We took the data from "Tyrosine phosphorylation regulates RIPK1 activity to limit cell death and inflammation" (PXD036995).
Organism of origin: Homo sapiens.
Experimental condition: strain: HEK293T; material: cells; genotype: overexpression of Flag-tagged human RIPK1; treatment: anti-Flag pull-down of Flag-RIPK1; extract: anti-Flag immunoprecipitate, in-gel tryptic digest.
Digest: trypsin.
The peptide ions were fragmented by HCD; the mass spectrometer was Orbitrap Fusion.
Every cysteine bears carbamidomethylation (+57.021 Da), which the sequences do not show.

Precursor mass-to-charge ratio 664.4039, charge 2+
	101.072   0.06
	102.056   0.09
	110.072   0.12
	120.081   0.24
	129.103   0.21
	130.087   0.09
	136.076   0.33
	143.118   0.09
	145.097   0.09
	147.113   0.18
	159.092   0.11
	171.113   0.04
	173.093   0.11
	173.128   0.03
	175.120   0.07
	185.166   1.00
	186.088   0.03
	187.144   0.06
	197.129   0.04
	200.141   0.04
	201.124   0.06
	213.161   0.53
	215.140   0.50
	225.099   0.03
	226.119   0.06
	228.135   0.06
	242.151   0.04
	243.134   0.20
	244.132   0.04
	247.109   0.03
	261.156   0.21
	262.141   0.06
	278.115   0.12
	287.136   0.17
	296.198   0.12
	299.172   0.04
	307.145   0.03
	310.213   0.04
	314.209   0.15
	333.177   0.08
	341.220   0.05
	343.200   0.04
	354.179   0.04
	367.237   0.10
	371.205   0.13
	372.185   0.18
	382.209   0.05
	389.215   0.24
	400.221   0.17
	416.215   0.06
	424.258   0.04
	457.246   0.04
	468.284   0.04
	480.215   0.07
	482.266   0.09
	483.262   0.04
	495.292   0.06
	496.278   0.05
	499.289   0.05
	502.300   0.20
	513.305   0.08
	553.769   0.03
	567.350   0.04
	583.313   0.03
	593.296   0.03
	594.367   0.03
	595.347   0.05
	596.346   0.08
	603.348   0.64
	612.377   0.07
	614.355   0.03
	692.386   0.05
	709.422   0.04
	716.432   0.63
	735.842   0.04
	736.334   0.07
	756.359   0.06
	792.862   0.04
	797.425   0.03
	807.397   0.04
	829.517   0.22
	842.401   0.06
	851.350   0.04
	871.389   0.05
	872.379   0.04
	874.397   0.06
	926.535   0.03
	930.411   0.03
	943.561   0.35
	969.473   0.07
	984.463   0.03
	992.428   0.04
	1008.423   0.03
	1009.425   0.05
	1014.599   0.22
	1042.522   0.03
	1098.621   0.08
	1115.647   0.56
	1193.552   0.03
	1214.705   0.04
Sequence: LVTANLITIQNK [99%]
PTMs: none
Calculated mass: 1326.7871 Da
Precursor error: +4.6 ppm
Matched intensity: 70%
Bonds covered: 11 of 11
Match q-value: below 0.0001
Taxon: Homo sapiens
Measured neutral mass: 1326.793 Da
Peak labels: 185.166 = a2, 603.348 = y5, 716.432 = y6, 1115.647 = y10, 213.161 = b2, 215.140 = internal IT, 943.561 = y8, 389.215 = y3, 829.517 = y7, 1014.599 = y9, 129.103 = y1-H2O, 261.156 = y2, 502.300 = y4, 147.113 = y1, 372.185 = y3-NH3, 287.136 = internal TAN, 400.221 = internal TANL, 314.209 = b3, 371.205 = y3-H2O, 296.198 = b3-H2O, 173.093 = internal TA, 367.237 = b4-H2O, 145.097 = internal TA-CO, 482.266 = b5-NH3, 130.087 = y1-NH3, 1098.621 = y10-NH3, 612.377 = b6, 101.072 = Imm-Q, 187.144 = internal IT-CO, 228.135 = internal NL, 201.124 = internal VT, 499.289 = b5, 595.347 = b6-NH3, 341.220 = internal NLI, 242.151 = internal IQ, 200.141 = internal NL-CO, 244.132 = y2-NH3, 343.200 = internal TIQ, 197.129 = internal IT-H2O, 1214.705 = y11, 299.172 = internal ANL, 457.246 = internal TIQN, 926.535 = y8-NH3, 173.128 = internal VT-CO, 594.367 = b6-H2O, 186.088 = internal AN
Likely interfering peptide: LEYNYNSHNVYIM[+15.9949]ADK (3+), giving 243.134 = b2, 262.141 = y2, 333.177 = y3, 480.215 = y4, 593.296 = y5, 756.359 = y6, 969.473 = y8